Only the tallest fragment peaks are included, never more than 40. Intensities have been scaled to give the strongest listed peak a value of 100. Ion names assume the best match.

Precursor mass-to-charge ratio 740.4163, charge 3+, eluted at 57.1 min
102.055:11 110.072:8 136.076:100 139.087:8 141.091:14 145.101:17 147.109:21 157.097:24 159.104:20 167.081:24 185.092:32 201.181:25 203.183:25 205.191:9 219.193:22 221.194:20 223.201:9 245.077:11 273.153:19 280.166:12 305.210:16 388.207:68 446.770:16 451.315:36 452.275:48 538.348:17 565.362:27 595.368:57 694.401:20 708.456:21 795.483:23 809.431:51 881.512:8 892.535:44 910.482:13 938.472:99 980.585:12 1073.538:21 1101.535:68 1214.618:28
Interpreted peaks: 451.315 y1, 538.348 y2, 595.368 y3, 708.456 y4, 795.483 y5, 892.535 y6, 446.770 y6++, 452.275 b1, 565.362 b2, 694.401 b3, 809.431 b4, 938.472 b5, 1101.535 b6, 1214.618 b7, 910.482 a5, 1073.538 a6, 157.097 internal PS-CO, 167.081 internal PS-H2O, 185.092 internal PS, 245.077 internal ED, 102.055 imm(E), 136.076 imm(Y), 305.210 tag ion
Top candidate: [iTRAQ8plex]-FLEDEYLLPSLGSK[iTRAQ8plex] 99%
Mods: an iTRAQ 8-plex tag on the N-terminus and an iTRAQ 8-plex tag on K14 | Precursor mass error: -3.4 ppm | Explained intensity: 72% | Bonds covered: 13 of 13 | Source protein: Phospholipase (PLD2, A0A452FI82) | Position in protein: 910-923 | Species: Capra hircus | Neutral mass: 2218.227 Da

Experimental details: Sample source (organism): Capra hircus. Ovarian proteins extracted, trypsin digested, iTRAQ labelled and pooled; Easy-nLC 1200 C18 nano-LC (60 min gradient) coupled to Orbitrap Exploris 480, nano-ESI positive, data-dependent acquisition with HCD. The sample: strain: Anhui white goat; material: ovary; itraq mix: prepubertal and pubertal ovaries. Digestion of the proteins employed trypsin.